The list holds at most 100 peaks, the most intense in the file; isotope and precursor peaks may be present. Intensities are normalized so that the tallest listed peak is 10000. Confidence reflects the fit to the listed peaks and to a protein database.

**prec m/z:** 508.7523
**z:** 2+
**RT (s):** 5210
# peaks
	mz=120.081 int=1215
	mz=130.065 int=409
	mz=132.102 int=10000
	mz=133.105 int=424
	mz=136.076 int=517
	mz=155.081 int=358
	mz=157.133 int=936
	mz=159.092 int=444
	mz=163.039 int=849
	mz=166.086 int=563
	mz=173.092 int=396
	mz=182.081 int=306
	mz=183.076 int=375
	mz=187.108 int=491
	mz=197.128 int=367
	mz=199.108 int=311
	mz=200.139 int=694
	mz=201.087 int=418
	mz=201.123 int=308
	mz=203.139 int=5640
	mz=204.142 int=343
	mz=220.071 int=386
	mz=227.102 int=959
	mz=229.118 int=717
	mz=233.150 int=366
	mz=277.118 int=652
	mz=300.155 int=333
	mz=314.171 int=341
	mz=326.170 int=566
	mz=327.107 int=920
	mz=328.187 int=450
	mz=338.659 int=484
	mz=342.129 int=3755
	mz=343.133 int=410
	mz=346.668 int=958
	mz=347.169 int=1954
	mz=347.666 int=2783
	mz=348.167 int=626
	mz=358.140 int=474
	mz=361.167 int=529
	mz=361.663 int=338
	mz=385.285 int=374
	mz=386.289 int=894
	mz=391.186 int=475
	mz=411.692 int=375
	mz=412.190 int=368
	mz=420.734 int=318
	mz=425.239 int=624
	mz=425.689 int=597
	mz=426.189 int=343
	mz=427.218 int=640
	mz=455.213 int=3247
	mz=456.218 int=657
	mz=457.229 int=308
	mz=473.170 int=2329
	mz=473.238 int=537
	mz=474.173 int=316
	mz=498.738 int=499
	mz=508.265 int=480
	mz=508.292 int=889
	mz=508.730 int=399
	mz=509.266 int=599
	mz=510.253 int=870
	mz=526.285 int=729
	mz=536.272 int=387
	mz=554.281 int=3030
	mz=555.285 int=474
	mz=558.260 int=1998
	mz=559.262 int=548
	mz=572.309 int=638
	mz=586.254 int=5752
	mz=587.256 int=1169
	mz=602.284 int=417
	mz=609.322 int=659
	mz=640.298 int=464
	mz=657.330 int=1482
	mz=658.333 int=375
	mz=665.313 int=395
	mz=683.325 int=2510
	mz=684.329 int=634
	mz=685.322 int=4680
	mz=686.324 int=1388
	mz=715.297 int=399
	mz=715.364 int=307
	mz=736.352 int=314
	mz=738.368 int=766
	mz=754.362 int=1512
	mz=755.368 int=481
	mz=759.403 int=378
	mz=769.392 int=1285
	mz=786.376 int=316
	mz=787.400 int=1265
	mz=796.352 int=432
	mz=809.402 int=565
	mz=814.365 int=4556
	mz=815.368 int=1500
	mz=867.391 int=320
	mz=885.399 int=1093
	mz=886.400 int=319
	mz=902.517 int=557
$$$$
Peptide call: MPEDLVEAL (prob. 99%)
Modifications: none
Monoisotopic mass: 1015.4896 Da
Share of listed intensity explained: 59%
Bonds covered: 6 of 8
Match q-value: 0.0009
Source protein: Peroxisomal multifunctional enzyme type 2 (HSD17B4, P51659)
Protein positions: 205-213
Order not shown by the fragments: M1-E3
What each peak is: 132.102 y1, 133.105 y1+i, 203.139 y2, 204.142 y2+i, 300.155 int(VEA), 314.171 y3-H2O, 328.187 int(DLV), 342.129 int(PED), 343.133 int(PED)+i, 358.140 b3, 455.213 int(PEDL), 456.218 int(PEDL)+i, 457.229 int(EDLV), 473.170 b4, 474.173 b4+i, 554.281 int(PEDLV), 555.285 int(PEDLV)+i, 558.260 a5, 559.262 a5+i, 586.254 b5, 587.256 b5+i, 657.330 a6, 658.333 a6+i, 683.325 int(PEDLVE), 684.329 int(PEDLVE)+i, 685.322 b6, 686.324 b6+i, 786.376 a7, 796.352 b7-H2O, 814.365 b7, 815.368 b7+i, 867.391 b8-H2O, 885.399 b8, 886.400 b8+i

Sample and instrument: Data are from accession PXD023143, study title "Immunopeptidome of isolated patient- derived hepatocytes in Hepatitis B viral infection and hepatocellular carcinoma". Derived from Homo sapiens. Sample details: extract: HLA-I bound peptides (immunoprecipitation). Take into account that no protease digestion was applied to these peptides. Recorded with HCD fragmentation (instrument: Orbitrap Fusion Lumos).